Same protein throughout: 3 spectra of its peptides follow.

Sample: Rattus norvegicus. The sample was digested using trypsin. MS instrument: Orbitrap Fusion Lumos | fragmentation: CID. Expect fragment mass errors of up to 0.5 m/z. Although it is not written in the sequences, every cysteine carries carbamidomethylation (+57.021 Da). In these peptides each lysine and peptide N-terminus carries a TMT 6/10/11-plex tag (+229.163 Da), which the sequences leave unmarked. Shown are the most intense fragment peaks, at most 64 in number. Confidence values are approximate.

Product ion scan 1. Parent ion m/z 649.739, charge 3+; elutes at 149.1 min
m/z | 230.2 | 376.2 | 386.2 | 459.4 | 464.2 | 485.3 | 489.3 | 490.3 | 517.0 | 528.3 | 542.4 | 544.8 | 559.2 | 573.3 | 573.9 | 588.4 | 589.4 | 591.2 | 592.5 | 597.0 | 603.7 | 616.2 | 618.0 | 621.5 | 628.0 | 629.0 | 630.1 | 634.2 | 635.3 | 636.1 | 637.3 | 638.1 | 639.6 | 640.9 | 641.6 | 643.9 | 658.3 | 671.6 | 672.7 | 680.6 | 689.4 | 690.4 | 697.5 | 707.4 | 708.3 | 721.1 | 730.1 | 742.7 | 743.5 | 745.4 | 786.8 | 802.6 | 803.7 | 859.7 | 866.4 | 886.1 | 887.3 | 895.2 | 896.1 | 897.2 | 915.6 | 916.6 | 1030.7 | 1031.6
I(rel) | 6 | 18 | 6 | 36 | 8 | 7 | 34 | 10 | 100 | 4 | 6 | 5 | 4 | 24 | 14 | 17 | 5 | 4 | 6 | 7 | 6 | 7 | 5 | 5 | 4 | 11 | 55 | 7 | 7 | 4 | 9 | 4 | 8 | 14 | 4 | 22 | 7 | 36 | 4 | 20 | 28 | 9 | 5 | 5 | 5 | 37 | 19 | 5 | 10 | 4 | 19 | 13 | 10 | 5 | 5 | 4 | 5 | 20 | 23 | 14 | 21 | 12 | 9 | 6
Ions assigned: y1 (376.2); y2 (489.3); y3 (588.4); y4 (689.4); y6 (915.6); y7 (1030.7); b4++ (459.4); b5++ (517.0); b7++ (630.1); b8++ (680.6); b9++ (730.1); b10++ (786.8); b2-H2O (697.5); b8-H2O++ (671.6); b9-H2O++ (721.1); y8++ or b6++ (573.3); y5 or b3 (802.6); parent-H2O+++ (643.9); y2 iso1 (490.3); y3 iso1 (589.4); y4 iso1 (690.4); y6 iso1 (916.6); y7 iso1 (1031.6)
Possible sequences: {"KQSDDILTVLK": "confident"}

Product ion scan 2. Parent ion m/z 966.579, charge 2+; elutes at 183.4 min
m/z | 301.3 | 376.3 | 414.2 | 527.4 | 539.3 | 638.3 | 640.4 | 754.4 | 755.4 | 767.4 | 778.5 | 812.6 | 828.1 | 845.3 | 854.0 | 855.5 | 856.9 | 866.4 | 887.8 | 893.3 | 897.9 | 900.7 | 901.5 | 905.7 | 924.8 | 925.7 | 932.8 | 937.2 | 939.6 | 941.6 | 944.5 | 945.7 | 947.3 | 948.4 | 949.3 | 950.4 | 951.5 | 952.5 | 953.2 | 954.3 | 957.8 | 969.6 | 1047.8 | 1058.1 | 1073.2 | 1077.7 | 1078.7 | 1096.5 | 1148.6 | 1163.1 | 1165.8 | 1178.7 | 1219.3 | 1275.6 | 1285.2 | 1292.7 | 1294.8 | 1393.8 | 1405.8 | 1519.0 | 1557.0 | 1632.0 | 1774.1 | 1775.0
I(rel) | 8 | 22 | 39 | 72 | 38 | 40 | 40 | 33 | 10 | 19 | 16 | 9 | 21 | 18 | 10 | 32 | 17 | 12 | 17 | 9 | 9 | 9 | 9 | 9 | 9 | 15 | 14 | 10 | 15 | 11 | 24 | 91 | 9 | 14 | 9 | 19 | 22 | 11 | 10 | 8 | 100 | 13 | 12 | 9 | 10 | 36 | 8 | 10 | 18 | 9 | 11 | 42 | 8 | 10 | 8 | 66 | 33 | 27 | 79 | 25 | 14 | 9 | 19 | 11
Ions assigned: y1 (376.3); y2 (539.3); y3 (638.3); y4 (767.4); y5 (866.4); y7 (1077.7); y8 (1178.7); y9 (1292.7); y10 (1405.8); y11 (1519.0); y12 (1632.0); b1 (301.3); b2 (414.2); b3 (527.4); b4 (640.4); b5 (754.4); b6 (855.5); b7 (969.6); b9 (1165.8); b10 (1294.8); b11 (1393.8); b12 (1557.0); y9-NH3 (1275.6); b7-H2O (951.5); b9-NH3 (1148.6); a7 (941.6); parent-H2O++ (957.8); b5 iso1 (755.4); b7-H2O iso1 (952.5); y7 iso1 (1078.7)
Possible sequences: {"ALIINTNPVEVYK": "confident"}

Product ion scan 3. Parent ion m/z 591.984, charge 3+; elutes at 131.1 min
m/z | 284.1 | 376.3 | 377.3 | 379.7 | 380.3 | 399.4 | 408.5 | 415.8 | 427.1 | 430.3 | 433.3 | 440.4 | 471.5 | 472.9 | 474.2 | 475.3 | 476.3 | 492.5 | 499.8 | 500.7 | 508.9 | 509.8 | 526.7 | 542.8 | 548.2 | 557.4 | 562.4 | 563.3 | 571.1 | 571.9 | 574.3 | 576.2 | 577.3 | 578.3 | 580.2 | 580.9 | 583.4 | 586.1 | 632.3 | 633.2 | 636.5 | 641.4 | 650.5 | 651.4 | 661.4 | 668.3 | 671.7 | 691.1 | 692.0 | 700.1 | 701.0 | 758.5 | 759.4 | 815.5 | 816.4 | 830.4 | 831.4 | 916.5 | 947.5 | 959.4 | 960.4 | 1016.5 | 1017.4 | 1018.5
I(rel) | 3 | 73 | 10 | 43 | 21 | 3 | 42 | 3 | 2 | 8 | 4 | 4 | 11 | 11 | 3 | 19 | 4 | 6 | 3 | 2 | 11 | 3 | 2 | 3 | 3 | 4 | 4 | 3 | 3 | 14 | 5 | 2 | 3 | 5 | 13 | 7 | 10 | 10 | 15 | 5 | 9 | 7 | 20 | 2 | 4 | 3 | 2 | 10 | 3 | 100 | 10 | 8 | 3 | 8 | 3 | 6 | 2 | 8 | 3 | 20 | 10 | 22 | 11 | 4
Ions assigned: y1 (376.3); y2 (475.3); y3 (661.4); y4 (758.5); y4++ (379.7); y5 (815.5); y5++ (408.5); y6++ (472.9); y8++ (571.9); y9++ (636.5); b4 (632.3); b6 (830.4); b6++ (415.8); b7 (959.4); b8 (1016.5); b8++ (508.9); b10++ (650.5); b11++ (700.1); b7-H2O++ (471.5); b8-H2O++ (499.8); b11-H2O++ (691.1); parent-H2O+++ (586.1); y1 iso1 (377.3); y2 iso1 (476.3); b4 iso1 (633.2); y4 iso1 (759.4); y5 iso1 (816.4); b6 iso1 (831.4); b7 iso1 (960.4); b8 iso1 (1017.4)
Possible sequences: {"TDGEPTEGPWVK": "confident"}

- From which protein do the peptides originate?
  IQ motif containing GTPase activating protein 2 (Iqgap2, A0A8I6AM38).